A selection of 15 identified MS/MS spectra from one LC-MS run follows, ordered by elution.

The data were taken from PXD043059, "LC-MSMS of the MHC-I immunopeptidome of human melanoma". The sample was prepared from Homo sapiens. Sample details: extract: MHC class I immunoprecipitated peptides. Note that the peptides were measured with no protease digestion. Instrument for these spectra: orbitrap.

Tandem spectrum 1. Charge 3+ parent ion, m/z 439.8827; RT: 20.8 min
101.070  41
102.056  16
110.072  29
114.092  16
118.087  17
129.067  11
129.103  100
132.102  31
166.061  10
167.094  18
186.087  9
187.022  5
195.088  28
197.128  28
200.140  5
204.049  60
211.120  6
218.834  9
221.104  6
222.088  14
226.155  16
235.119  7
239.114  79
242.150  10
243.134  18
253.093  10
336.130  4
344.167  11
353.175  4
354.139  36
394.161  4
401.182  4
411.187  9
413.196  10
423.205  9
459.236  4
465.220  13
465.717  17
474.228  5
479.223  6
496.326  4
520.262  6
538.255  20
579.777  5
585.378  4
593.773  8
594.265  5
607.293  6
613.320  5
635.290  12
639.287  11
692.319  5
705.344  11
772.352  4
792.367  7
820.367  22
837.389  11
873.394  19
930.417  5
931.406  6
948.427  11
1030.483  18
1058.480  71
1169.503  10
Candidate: THDERPHGQQI [very strong]
Peak assignments:
- 101.070: imm(Q)
- 102.056: imm(E)
- 110.072: imm(H)
- 114.092: y1-H2O
- 132.102: y1
- 211.120: a2
- 221.104: b2-H2O
- 239.114: b2
- 242.150: y2-H2O
- 243.134: y2-NH3
- 336.130: b3-H2O
- 354.139: b3
- 401.182: int DER
- 465.717: b8^2+
- 520.262: int ERPH
- 593.773: b10^2+
- 639.287: b5
- 873.394: b7
- 930.417: b8
- 1030.483: a9
- 1058.480: b9
- 1169.503: b10-NH3

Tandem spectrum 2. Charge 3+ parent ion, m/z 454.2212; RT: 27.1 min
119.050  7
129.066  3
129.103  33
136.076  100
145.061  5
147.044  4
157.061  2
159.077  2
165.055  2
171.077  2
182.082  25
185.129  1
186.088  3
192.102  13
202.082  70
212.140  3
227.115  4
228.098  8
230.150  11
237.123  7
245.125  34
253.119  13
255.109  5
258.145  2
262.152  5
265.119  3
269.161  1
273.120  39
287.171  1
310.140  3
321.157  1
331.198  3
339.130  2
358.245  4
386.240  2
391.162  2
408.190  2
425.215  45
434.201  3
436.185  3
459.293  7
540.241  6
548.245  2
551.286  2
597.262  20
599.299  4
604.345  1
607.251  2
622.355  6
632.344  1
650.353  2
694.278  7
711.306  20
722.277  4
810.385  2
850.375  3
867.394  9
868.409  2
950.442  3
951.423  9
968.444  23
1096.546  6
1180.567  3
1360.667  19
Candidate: YTKTGVNGDSRY [very strong]
Peak assignments:
- 136.076: imm(Y)
- 159.077: int TG
- 182.082: y1
- 212.140: int TK-H2O
- 230.150: int TK
- 237.123: a2
- 258.145: int TGV
- 265.119: b2
- 269.161: int KTG-H2O
- 287.171: int KTG
- 321.157: y2-NH3
- 331.198: int TKT
- 386.240: int KTGV
- 408.190: y3-NH3
- 425.215: y3
- 434.201: y8^2+
- 540.241: y4
- 551.286: b5
- 597.262: y5
- 599.299: y11^2+
- 622.355: a6
- 632.344: b6-H2O
- 650.353: b6
- 694.278: y6-NH3
- 711.306: y6
- 810.385: y7
- 850.375: y8-NH3
- 867.394: y8
- 950.442: y9-H2O
- 951.423: y9-NH3
- 968.444: y9
- 1096.546: y10
- 1180.567: y11-NH3

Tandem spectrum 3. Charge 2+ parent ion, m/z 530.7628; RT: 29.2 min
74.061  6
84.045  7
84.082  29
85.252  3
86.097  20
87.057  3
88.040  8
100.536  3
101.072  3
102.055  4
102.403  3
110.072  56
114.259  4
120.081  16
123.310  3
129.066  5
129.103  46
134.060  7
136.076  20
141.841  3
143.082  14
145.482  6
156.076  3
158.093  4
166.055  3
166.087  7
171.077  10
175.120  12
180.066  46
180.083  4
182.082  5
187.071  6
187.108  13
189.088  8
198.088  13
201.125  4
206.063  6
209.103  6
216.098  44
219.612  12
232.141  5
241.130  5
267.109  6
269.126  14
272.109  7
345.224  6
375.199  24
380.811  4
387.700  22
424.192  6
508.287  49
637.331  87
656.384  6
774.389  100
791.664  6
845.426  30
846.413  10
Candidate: NTAHEYLGR [very strong]
Peak assignments:
- 74.061: imm(T)
- 84.045: imm(E-H2O)
- 86.097: imm(L/I)
- 87.057: a1
- 102.055: imm(E)
- 110.072: imm(H)
- 136.076: imm(Y)
- 158.093: y1-NH3
- 175.120: y1
- 198.088: b2-H2O
- 209.103: int AH
- 216.098: b2
- 232.141: y2
- 267.109: int HE
- 269.126: b3-H2O
- 345.224: y3
- 387.700: y6^2+
- 424.192: b4
- 508.287: y4
- 637.331: y5
- 774.389: y6
- 845.426: y7

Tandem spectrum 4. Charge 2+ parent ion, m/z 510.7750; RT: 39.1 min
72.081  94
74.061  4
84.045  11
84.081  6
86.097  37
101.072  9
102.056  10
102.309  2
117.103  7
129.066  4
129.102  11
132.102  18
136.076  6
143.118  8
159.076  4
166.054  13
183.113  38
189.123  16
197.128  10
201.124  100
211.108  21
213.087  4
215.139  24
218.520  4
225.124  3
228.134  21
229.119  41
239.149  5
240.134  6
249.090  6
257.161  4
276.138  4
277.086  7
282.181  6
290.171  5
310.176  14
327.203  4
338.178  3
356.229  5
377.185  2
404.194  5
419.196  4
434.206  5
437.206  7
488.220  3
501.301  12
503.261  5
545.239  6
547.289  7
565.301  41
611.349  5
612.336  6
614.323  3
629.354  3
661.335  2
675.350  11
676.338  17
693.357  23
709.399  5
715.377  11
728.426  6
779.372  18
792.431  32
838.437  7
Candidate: EVVQKM(ox)TGL [very strong]
Peak assignments:
- 72.081: imm(V)
- 74.061: imm(T)
- 84.045: imm(E-H2O)
- 84.081: imm(K-NH3)
- 86.097: imm(L/I)
- 101.072: imm(Q)
- 102.056: a1
- 132.102: y1
- 159.076: int TG
- 189.123: y2
- 201.124: a2
- 211.108: b2-H2O
- 228.134: int VQ
- 229.119: b2
- 249.090: int M(ox)T
- 257.161: int QK
- 276.138: int KM(ox)
- 290.171: y3
- 310.176: b3-H2O
- 327.203: int VVQ
- 338.178: y6-H2O^2+
- 356.229: int VQK
- 377.185: int KM(ox)T
- 404.194: int QKM(ox)
- 419.196: y4-H2O
- 434.206: int KM(ox)TG
- 437.206: y4
- 501.301: y5-CH4SO
- 503.261: int VQKM(ox)
- 547.289: y5-H2O
- 565.301: y5
- 675.350: y6-H2O
- 676.338: y6-NH3
- 693.357: y6
- 728.426: y7-CH4SO
- 792.431: y7

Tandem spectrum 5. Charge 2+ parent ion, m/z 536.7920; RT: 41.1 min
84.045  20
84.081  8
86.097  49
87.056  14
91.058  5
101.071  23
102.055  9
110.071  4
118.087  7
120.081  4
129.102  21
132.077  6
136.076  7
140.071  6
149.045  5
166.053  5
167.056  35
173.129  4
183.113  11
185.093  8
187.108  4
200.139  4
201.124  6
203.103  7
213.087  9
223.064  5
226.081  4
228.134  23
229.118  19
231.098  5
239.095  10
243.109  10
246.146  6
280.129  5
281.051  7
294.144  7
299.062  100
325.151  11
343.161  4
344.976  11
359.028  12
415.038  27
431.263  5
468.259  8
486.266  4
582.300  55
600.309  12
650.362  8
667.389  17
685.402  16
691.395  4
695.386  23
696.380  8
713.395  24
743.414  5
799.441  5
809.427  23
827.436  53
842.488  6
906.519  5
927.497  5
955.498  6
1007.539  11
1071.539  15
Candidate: ETVRNINQV [very strong]
Peak assignments:
- 84.045: imm(E-H2O)
- 86.097: imm(L/I)
- 87.056: imm(N)
- 101.071: imm(Q)
- 102.055: a1
- 118.087: y1
- 203.103: a2
- 213.087: b2-H2O
- 228.134: y2-H2O
- 229.118: y2-NH3
- 231.098: b2
- 246.146: y2
- 343.161: y3-NH3
- 468.259: b4-H2O
- 486.266: b4
- 582.300: b5-H2O
- 600.309: b5
- 685.402: a6
- 695.386: b6-H2O
- 696.380: b6-NH3
- 713.395: b6
- 743.414: y6
- 799.441: a7
- 809.427: b7-H2O
- 827.436: b7
- 842.488: y7
- 927.497: a8
- 955.498: b8

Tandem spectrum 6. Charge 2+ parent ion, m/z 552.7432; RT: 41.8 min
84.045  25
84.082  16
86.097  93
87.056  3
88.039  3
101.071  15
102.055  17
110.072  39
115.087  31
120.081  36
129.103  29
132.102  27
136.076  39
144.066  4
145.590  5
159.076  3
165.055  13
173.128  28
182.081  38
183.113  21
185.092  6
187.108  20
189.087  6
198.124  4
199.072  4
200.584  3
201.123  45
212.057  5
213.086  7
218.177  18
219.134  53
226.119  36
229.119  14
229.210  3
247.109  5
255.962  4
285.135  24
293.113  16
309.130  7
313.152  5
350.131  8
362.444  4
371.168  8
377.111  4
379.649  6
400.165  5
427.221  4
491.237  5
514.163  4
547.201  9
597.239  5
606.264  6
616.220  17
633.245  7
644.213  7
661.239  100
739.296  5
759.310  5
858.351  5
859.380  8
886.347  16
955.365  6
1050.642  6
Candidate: FHDM(ox)NPQSI [very strong]
Peak assignments:
- 84.045: imm(Q-NH3)
- 86.097: imm(L/I)
- 87.056: imm(N)
- 88.039: imm(D)
- 101.071: imm(Q)
- 110.072: imm(H)
- 120.081: imm(F)
- 132.102: y1
- 198.124: int PQ-CO
- 201.123: y2-H2O
- 219.134: y2
- 226.119: int PQ
- 285.135: b2
- 313.152: int PQS
- 377.111: int DM(ox)N
- 379.649: b6^2+
- 400.165: b3
- 427.221: y4-NH3
- 547.201: b4
- 597.239: b5-CH4SO
- 633.245: a5
- 644.213: b5-NH3
- 661.239: b5
- 886.347: b7
- 955.365: b8-H2O

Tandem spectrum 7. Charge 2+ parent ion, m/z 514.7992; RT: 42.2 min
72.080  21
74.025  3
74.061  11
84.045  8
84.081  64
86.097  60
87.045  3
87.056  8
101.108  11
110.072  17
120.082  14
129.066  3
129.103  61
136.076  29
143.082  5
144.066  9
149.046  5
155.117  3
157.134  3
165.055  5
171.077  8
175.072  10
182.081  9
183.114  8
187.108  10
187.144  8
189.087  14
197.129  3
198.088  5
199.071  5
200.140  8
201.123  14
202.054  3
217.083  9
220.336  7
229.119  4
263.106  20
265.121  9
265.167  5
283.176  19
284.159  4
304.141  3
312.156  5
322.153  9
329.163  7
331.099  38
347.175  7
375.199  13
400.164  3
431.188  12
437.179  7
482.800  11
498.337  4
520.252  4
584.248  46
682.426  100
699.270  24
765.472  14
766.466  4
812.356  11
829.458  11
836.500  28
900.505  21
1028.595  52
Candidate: KAM(ox)PSPRIL [very strong]
Peak assignments:
- 84.081: imm(K-NH3)
- 86.097: imm(L/I)
- 101.108: a1
- 183.114: b2-NH3
- 200.140: b2
- 283.176: b3-CH4SO
- 329.163: b3-H2O
- 347.175: b3
- 482.800: p-CH4SO^2+
- 498.337: y4
- 682.426: y6
- 829.458: y7
- 836.500: y8-CH4SO
- 900.505: y8
- 1028.595: p

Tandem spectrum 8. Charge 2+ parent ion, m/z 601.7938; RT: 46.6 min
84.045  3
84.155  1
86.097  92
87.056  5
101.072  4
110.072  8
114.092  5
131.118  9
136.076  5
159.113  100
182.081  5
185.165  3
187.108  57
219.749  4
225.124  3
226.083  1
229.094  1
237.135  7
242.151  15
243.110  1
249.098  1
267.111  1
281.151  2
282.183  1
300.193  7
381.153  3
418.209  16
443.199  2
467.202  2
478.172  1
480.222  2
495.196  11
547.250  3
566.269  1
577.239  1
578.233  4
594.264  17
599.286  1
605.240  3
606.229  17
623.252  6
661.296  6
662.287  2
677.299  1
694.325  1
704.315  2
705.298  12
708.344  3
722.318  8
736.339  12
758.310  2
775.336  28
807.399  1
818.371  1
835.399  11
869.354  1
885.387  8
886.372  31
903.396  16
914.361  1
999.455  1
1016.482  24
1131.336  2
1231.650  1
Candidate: SVIQNNEHVY [very strong]
Peak assignments:
- 84.045: imm(E-H2O)
- 86.097: imm(L/I)
- 87.056: imm(N)
- 101.072: imm(Q)
- 110.072: imm(H)
- 136.076: imm(Y)
- 159.113: a2
- 182.081: y1
- 187.108: b2
- 229.094: int NN
- 237.135: int HV
- 242.151: int IQ
- 243.110: int QN
- 249.098: int EH-H2O
- 267.111: int EH
- 281.151: y2
- 282.183: b3-H2O
- 300.193: b3
- 381.153: int NEH
- 418.209: y3
- 443.199: y7-H2O^2+
- 480.222: int NEHV
- 495.196: int NNEH
- 547.250: y4
- 661.296: y5
- 758.310: y6-NH3
- 775.336: y6
- 885.387: y7-H2O
- 886.372: y7-NH3
- 903.396: y7
- 999.455: y8-NH3
- 1016.482: y8

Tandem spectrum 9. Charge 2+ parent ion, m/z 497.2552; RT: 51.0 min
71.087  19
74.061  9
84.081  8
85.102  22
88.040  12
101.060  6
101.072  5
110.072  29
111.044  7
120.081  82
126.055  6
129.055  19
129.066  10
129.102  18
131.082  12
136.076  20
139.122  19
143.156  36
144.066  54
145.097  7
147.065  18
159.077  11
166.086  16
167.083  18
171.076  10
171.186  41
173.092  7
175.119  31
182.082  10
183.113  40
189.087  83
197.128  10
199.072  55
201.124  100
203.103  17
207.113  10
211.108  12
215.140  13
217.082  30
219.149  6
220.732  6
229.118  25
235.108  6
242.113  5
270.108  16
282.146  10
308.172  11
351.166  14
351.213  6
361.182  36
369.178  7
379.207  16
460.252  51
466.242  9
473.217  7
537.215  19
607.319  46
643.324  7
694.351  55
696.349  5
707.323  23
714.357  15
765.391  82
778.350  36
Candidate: EVASFVADR [very strong]
Peak assignments:
- 88.040: imm(D)
- 120.081: imm(F)
- 175.119: y1
- 201.124: a2
- 211.108: b2-H2O
- 229.118: b2
- 282.146: b3-H2O
- 361.182: y3
- 369.178: b4-H2O
- 460.252: y4
- 607.319: y5
- 694.351: y6
- 765.391: y7

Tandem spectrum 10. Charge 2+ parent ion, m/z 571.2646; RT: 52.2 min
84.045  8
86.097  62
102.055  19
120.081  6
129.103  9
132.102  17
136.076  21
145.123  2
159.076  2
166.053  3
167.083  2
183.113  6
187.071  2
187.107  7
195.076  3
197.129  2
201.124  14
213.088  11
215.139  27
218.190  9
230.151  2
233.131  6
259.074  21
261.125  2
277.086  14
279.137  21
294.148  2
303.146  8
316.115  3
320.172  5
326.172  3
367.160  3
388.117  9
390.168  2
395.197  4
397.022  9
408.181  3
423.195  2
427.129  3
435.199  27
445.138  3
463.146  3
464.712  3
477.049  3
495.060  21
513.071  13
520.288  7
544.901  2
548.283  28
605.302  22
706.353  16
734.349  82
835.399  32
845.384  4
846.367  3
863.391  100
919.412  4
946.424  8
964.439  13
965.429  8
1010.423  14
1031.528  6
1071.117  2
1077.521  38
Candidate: YRDIGEEM(ox)L [very strong]
Peak assignments:
- 84.045: imm(E-H2O)
- 86.097: imm(L/I)
- 102.055: imm(E)
- 132.102: y1
- 136.076: imm(Y)
- 159.076: int GE-CO
- 187.071: int GE
- 215.139: y2-CH4SO
- 259.074: int EM(ox)-H2O
- 261.125: y2-H2O
- 277.086: int EM(ox)
- 279.137: y2
- 294.148: b5-H2O^2+
- 303.146: b2-NH3
- 316.115: int GEE
- 320.172: b2
- 390.168: y3-H2O
- 408.181: y3
- 423.195: b7-H2O^2+
- 435.199: b3
- 520.288: a4
- 548.283: b4
- 605.302: b5
- 706.353: a6
- 734.349: b6
- 835.399: a7
- 845.384: b7-H2O
- 846.367: b7-NH3
- 863.391: b7
- 946.424: b8-CH4SO
- 1010.423: b8

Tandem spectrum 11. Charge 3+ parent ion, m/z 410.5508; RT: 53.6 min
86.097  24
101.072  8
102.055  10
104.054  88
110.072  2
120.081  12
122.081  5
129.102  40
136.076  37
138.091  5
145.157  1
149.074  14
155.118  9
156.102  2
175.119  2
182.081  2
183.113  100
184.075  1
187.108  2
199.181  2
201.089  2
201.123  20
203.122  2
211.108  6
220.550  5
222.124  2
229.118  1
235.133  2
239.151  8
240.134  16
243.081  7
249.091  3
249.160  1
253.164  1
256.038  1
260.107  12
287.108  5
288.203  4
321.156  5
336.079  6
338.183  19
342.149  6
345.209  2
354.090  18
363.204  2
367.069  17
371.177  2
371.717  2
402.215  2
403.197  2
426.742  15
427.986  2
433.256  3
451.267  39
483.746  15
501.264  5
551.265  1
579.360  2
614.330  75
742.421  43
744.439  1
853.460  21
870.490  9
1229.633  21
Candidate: EVMQKYIRY [very strong]
Peak assignments:
- 86.097: imm(L/I)
- 101.072: imm(Q)
- 102.055: a1
- 104.054: imm(M)
- 136.076: imm(Y)
- 182.081: y1
- 201.123: a2
- 211.108: b2-H2O
- 229.118: b2
- 260.107: int MQ
- 321.156: y2-NH3
- 338.183: y2
- 342.149: b3-H2O
- 363.204: y5-NH3^2+
- 371.717: y5^2+
- 433.256: y3-H2O
- 451.267: y3
- 501.264: y7^2+
- 551.265: int MQKY
- 614.330: y4
- 742.421: y5
- 853.460: y6-NH3
- 870.490: y6
- 1229.633: p

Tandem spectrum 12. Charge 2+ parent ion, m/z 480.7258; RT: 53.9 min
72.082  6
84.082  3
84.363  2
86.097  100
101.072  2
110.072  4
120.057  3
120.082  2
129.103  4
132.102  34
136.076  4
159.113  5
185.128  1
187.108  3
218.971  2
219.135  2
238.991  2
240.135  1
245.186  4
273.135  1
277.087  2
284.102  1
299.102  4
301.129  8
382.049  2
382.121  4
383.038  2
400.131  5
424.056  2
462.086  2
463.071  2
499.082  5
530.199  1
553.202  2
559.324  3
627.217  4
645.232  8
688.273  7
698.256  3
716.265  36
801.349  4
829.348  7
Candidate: YHGGDDALL [very strong]
Peak assignments:
- 86.097: imm(L/I)
- 110.072: imm(H)
- 132.102: y1
- 136.076: imm(Y)
- 185.128: int AL
- 245.186: y2
- 273.135: a2
- 301.129: b2
- 530.199: b5
- 627.217: b6-H2O
- 645.232: b6
- 688.273: a7
- 698.256: b7-H2O
- 716.265: b7
- 801.349: a8
- 829.348: b8

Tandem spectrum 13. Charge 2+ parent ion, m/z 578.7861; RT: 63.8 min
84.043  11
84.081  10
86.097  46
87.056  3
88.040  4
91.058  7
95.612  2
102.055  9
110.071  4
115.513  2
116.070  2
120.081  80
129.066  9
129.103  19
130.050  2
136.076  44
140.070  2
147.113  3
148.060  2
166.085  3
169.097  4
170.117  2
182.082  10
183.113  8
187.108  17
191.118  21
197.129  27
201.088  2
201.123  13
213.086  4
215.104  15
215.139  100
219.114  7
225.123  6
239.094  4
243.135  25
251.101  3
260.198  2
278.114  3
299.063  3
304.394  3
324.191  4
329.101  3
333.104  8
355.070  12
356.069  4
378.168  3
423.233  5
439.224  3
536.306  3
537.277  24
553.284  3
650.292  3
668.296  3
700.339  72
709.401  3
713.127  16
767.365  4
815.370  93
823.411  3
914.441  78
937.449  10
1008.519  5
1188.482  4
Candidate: EIVDYNTRF [very strong]
Peak assignments:
- 84.043: imm(E-H2O)
- 86.097: imm(L/I)
- 87.056: imm(N)
- 88.040: imm(D)
- 102.055: a1
- 120.081: imm(F)
- 136.076: imm(Y)
- 166.085: y1
- 187.108: int VD-CO
- 215.104: int VD
- 215.139: a2
- 225.123: b2-H2O
- 243.135: b2
- 278.114: int YN
- 324.191: b3-H2O
- 378.168: int VDY
- 423.233: y3
- 439.224: b4-H2O
- 537.277: y4
- 700.339: y5
- 815.370: y6
- 914.441: y7

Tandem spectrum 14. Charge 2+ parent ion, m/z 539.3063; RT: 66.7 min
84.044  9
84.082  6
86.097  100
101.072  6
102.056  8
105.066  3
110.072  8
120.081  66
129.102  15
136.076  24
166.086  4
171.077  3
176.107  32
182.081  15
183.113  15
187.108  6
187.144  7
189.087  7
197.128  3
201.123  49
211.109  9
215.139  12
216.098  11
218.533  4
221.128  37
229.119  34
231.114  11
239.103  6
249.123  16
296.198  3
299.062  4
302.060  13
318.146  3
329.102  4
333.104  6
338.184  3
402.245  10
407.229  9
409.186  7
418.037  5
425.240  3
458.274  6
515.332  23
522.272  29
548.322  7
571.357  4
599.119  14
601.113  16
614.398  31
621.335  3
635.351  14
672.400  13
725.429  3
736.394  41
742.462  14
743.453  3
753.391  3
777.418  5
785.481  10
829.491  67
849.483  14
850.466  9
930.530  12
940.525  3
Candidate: FTSQVIRNL [very strong]
Peak assignments:
- 84.044: imm(Q-NH3)
- 86.097: imm(L/I)
- 101.072: imm(Q)
- 120.081: imm(F)
- 171.077: int TS-H2O
- 189.087: int TS
- 216.098: int SQ
- 221.128: a2
- 229.119: y2-NH3
- 231.114: b2-H2O
- 249.123: b2
- 318.146: b3-H2O
- 402.245: y3
- 515.332: y4
- 614.398: y5
- 725.429: y6-NH3
- 742.462: y6
- 829.491: y7
- 930.530: y8

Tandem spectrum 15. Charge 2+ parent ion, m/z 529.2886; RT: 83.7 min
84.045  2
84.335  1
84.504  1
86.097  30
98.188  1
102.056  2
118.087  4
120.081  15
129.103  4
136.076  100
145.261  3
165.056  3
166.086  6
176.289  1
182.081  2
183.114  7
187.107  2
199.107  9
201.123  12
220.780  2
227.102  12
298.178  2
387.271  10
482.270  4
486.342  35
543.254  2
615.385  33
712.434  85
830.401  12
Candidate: (pyro)-QAYPEVRIV [very strong]
Peak assignments:
- 84.045: a1
- 86.097: imm(L/I)
- 102.056: imm(E)
- 118.087: y1
- 136.076: imm(Y)
- 199.107: int PE-CO
- 227.102: int PE
- 387.271: y3
- 486.342: y4
- 615.385: y5
- 712.434: y6